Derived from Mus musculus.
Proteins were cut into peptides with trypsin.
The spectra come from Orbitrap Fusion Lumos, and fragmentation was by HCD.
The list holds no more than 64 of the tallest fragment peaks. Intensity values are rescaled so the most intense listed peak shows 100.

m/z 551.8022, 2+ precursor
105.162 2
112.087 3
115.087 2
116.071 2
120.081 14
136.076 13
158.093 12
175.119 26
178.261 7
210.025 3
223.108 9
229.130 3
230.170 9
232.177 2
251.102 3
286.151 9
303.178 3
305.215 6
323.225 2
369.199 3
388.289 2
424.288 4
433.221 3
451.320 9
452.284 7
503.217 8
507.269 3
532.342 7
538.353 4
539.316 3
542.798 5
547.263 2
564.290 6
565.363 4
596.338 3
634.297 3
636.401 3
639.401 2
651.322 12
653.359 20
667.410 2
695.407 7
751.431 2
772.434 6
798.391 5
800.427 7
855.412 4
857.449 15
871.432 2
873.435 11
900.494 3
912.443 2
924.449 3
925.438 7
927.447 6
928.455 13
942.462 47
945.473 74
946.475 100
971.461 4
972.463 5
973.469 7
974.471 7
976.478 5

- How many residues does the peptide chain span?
  The peptide is 8 residues long.

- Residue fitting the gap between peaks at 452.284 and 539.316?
  The peaks are 87.032 apart, matching serine (S) with residue mass 87.032.

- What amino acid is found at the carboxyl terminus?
  R, arginine.

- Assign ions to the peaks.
  y1 +R = 175.119 | y3 +GA = 303.178 | y5 +GF = 507.269 | y6 +G = 564.290 | y7 +S = 651.322 | b1 +[TMTpro]-F = 452.284 | b2 +S = 539.316 | b3 +G = 596.338 | b4 +G = 653.359 | b5 +F = 800.427 | b6 +G = 857.449 | y1-17 = 158.093 | y2-17 = 229.130 | y3-17 = 286.151 | y4-17 = 433.221 | y6-17 = 547.263 | y7-17 = 634.297 | a1 = 424.288 | a5 = 772.434 | parent-18^2 = 542.798 | immonium R-17 = 112.087 | immonium F = 120.081 | cleaved tag = 305.215

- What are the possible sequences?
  {"[TMTpro]-FSGGFGAR": "99%"}